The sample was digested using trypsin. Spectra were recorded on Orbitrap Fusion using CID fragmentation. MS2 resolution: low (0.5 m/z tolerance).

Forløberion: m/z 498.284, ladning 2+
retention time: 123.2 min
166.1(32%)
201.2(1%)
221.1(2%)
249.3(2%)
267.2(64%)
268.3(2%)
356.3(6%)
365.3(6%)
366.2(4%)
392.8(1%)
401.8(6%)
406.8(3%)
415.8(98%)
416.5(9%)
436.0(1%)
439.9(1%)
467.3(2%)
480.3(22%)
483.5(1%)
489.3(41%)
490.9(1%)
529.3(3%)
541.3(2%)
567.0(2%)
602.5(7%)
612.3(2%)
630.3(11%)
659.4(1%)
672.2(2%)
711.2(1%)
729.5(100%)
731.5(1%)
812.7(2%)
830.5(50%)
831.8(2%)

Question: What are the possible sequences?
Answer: (tmt)-GELTVTF
ID confidence: 99%

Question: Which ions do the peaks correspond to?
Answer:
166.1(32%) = y(1)
201.2(1%) = unassigned
221.1(2%) = unassigned
249.3(2%) = y(2)-H2O
267.2(64%) = y(2)
268.3(2%) = unassigned
356.3(6%) = unassigned
365.3(6%) = unassigned
366.2(4%) = y(3)
392.8(1%) = unassigned
401.8(6%) = unassigned
406.8(3%) = unassigned
415.8(98%) = unassigned
416.5(9%) = unassigned
436.0(1%) = unassigned
439.9(1%) = unassigned
467.3(2%) = unassigned
480.3(22%) = unassigned
483.5(1%) = unassigned
489.3(41%) = prec-H2O^2+
490.9(1%) = unassigned
529.3(3%) = b(3)
541.3(2%) = unassigned
567.0(2%) = unassigned
602.5(7%) = a(4)
612.3(2%) = b(4)-H2O
630.3(11%) = b(4)
659.4(1%) = unassigned
672.2(2%) = unassigned
711.2(1%) = unassigned
729.5(100%) = b(5)
731.5(1%) = unassigned
812.7(2%) = unassigned
830.5(50%) = b(6)
831.8(2%) = unassigned

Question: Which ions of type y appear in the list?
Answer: y1, y2 and y3.